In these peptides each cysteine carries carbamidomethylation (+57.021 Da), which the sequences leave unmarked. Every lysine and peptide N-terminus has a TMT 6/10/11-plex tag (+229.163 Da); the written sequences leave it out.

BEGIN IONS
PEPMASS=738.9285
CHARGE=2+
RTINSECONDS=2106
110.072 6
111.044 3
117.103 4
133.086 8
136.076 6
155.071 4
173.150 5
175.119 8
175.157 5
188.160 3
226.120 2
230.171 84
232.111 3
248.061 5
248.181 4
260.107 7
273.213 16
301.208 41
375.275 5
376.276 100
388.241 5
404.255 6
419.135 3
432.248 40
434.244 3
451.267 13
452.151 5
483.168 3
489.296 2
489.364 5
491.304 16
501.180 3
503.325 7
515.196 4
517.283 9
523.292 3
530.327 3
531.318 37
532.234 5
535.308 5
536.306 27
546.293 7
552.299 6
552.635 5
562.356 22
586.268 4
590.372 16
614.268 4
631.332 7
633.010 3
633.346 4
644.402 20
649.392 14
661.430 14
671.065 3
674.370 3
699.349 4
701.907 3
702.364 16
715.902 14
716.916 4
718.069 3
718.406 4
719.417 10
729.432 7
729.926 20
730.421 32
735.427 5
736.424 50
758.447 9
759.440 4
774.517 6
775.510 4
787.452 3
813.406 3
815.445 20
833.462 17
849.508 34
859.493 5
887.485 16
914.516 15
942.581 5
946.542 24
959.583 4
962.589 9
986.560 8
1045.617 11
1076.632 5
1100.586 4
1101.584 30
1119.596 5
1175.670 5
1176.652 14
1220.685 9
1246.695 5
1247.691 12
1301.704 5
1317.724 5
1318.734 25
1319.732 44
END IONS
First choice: AMVLNEVDK [confident, 99%]
PTMs: only the fixed ones
Calculated mass: 1475.8423 Da
Mass error: +0.1 ppm
Backbone bonds with an ion: 8 of 8
From protein: Oxysterol-binding protein-related protein 1 (Osbpl1a, Q91XL9)
Position in protein: 853-861
Protein's organism: Mus musculus
Cleavage: one end was not made by the enzyme
Assignments: y1 = 376.276; y2 = 491.304; y3 = 590.372; y4 = 719.417; y5 = 833.462; y6 = 946.542; y7 = 1045.617; y8 = 1176.652; b1 = 301.208; b2 = 432.248; b3 = 531.318; b4 = 644.402; b5 = 758.447; b6 = 887.485; b7 = 986.560; b8 = 1101.584; y5-H2O = 815.445; a1 = 273.213; a2 = 404.255; a3 = 503.325; a6 = 859.493; precursor-H2O++ = 729.926; precursor-NH3++ = 730.421; tag ion = 230.171

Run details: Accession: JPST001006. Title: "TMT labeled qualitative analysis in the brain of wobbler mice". Sample organism: Mus musculus. Sample conditions: material: brain; tmt mix: wobbler and wild type; fraction: 12. Digestion enzyme: trypsin. The peptides were measured on Q Exactive.